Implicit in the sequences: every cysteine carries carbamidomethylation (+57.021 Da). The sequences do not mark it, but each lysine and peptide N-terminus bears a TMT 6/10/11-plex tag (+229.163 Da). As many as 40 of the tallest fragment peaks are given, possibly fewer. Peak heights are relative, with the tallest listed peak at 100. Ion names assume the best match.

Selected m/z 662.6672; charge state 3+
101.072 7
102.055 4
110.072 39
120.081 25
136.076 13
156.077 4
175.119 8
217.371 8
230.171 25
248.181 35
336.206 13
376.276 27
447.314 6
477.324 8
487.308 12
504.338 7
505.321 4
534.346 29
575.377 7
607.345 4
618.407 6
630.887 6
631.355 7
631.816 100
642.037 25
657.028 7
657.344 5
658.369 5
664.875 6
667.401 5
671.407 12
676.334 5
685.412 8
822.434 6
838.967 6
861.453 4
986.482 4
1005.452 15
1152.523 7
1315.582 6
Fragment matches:
376.28  y1 +K
477.32  y2 +T
534.35  y3 +G
671.41  y4 +H
336.21  y4++
676.33  b4
1005.45  b7 +VDD
1152.52  b8 +F
1315.58  b9 +Y
110.07  H immonium
120.08  F immonium
136.08  Y immonium
230.17  intact tag
Best candidate: NATCVDDFYHGTK (prob. 99%)
PTMs: only the fixed ones; Molecular formula: C81[13C]8H134N20[15N]2O27S; Monoisotopic mass: 1984.9719 Da; Error: +4.0 ppm; Protein: Dihydropyrimidinase-related protein 5 (Dpysl5, Q9JHU0); Protein positions: 75-87; Species: Rattus norvegicus; Measured neutral mass: 1984.980 Da; Peptide ends: one end was not made by the enzyme

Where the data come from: Species: Rattus norvegicus. Recorded for this sample: material: adenohypophysis; multiplexed conditions: negative control and GnRH (gonadorelin) treated. Enzymatic digestion was performed using trypsin. Instrument: Q Exactive HF, HCD.